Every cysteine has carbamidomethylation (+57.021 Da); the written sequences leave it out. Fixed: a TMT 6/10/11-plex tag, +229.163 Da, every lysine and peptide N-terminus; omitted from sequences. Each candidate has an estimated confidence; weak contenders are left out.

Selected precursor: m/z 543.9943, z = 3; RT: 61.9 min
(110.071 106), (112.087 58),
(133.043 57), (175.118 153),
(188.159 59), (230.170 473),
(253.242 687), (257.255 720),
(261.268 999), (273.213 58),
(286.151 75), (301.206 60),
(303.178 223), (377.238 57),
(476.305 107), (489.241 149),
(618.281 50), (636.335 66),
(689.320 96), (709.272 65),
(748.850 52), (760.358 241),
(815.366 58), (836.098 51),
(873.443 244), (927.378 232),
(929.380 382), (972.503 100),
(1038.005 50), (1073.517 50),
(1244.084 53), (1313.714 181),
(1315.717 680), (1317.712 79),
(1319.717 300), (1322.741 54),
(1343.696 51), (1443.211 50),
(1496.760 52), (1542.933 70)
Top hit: AKVIAAEGEQR - toss-up, 50%; else AKVLAAEGEQR - toss-up, 50%
Measured neutral mass: 1628.961 Da
Fragment annotation for the first candidate:
ion	m/z
cleaved tag	230.170
y8	873.443
y7	760.358
y2	303.178
y1	175.118
y4	489.241
y9	972.503
y6	689.320
y2-NH3	286.151
b1	301.206
immonium R-NH3	112.087
a1	273.213
y5	618.281

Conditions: Sample origin: Mytilus galloprovincialis. Recorded for this sample: run type: fraction series; material: gills; mixed conditions: control, solvent control (acetone) and TDCPP 10 µg/L at 7 and 28 days; extract: high pH reversed-phase peptide fraction; fraction: fraction 5. Enzyme: trypsin. MS used: LTQ Orbitrap Elite.